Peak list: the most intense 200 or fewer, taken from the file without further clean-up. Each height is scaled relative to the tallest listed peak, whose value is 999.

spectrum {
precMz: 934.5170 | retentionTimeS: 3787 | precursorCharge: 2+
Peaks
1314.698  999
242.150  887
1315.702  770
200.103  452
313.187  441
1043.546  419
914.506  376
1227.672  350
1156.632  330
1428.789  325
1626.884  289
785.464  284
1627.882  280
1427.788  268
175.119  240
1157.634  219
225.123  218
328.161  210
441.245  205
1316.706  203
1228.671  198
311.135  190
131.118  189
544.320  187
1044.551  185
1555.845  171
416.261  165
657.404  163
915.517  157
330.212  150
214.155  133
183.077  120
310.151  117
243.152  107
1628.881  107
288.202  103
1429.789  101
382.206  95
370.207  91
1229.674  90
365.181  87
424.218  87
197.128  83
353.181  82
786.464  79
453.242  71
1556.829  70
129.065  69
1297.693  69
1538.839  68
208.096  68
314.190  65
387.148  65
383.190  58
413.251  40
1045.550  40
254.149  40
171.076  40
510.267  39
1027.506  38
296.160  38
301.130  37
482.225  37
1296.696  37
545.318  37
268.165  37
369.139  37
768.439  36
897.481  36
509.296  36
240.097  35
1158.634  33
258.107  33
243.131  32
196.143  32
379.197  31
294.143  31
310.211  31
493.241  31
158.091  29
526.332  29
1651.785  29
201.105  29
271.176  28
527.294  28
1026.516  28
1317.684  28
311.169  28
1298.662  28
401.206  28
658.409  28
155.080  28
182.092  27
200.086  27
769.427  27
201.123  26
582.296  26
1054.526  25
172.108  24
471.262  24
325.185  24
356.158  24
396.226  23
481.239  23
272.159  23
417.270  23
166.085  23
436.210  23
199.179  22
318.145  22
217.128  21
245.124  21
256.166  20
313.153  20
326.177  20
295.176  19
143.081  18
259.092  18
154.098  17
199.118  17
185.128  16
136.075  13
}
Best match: IQAQISALEEQLQQIR
Est. probability: 99%
Other possibilities: -
PTMs: none | Theoretical neutral mass: 1867.0163 Da | Mass error: +1.7 ppm | Intensity explained: 80% | Bond coverage: 14 of 15 | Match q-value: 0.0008 | Protein: Keratin, type I cytoskeletal 10 (KRT10, P13645) | Location: 407-422 | Species: Homo sapiens | Specificity: one end was not made by the enzyme | Order taken from the database: I1-Q2
Peaks accounted for:
ion	m/z
y1	175.119
y2	288.202
y3	416.261
y4	544.320
y5	657.404
y6	785.464
y7	914.506
y8	1043.546
y9	1156.632
y10	1227.672
y11	1314.698
y12	1427.788
y13	1555.845
y14	1626.884
b2	242.150
b3	313.187
b4	441.245
y1-NH3	158.091
y2-NH3	271.176
y4-NH3	527.294
y6-NH3	768.439
y7-NH3	897.481
y8-NH3	1026.516
y11-H2O	1296.696
y13-H2O++	769.427
b2-NH3	225.123
b3-H2O	295.176
b3-NH3	296.160
b4-NH3	424.218
a2	214.155
a4	413.251
internal-QA-CO	172.108
internal-AL	185.128
internal-QA	200.103
internal-IS	201.123
internal-EQ-H2O	240.097
internal-ISA-H2O	254.149
internal-EQ	258.107
internal-EE	259.092
internal-ISA	272.159
internal-QAQ	328.161
internal-EEQ-H2O	369.139
internal-QLQ	370.207
internal-EEQ	387.148
internal-SALE	401.206
internal-QA isotope	201.105
b2 isotope	243.152
b3 isotope	314.190
y5 isotope	658.409
y6 isotope	786.464
y7 isotope	915.517
y8 isotope	1044.551
y8 2nd isotope	1045.550
y9 isotope	1157.634
y9 2nd isotope	1158.634
y10 isotope	1228.671
y10 2nd isotope	1229.674
y11 isotope	1315.702
y11 2nd isotope	1316.706
y12 isotope	1428.789
y12 2nd isotope	1429.789
y14 isotope	1627.882
y14 2nd isotope	1628.881

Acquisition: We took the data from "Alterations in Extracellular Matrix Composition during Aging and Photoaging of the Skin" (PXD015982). The analysed material came from Homo sapiens. Conditions of this sample: material: skin, forearm (sun-exposed). Peptides were produced with trypsin as the protease. What were the spectra measured on? LTQ Orbitrap Velos.